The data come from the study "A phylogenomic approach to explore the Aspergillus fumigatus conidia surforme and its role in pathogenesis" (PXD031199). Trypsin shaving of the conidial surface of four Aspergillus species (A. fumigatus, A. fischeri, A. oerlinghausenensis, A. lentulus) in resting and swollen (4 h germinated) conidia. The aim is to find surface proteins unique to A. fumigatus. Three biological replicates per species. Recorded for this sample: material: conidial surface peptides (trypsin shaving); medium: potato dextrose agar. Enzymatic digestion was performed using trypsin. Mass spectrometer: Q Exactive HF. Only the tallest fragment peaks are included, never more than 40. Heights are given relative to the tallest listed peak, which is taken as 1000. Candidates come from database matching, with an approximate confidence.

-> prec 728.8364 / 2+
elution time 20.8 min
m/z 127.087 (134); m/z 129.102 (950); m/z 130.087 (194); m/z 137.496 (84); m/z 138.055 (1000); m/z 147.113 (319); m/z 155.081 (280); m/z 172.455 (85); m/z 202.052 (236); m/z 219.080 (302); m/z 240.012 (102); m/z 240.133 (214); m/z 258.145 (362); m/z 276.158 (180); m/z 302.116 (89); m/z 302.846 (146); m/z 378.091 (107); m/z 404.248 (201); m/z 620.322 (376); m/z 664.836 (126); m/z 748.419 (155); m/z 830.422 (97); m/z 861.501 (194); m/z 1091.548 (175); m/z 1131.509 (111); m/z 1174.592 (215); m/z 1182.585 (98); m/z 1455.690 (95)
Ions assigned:
y1-H2O	129.10
y1-NH3	130.09
y1	147.11
b2-CH4SO	155.08
b2	219.08
y2-H2O	258.15
y2	276.16
b3-CH4SO	302.12
y3	404.25
y5	620.32
y6	748.42
y7	861.50
y9	1091.55
y10-CH4SO	1174.59
Putative IDs:
  AM(+15.99)M(+15.99)DDLKSEKEK (firm, 99%)
Elemental formula: C58H101N15O24S2
Calculated monoisotopic mass: 1455.6585 Da
Intensity explained: 60%
Backbone bonds with an ion: 8 of 11
Measured neutral mass: 1455.658 Da
Order taken from the database: A1-M2, S8-E9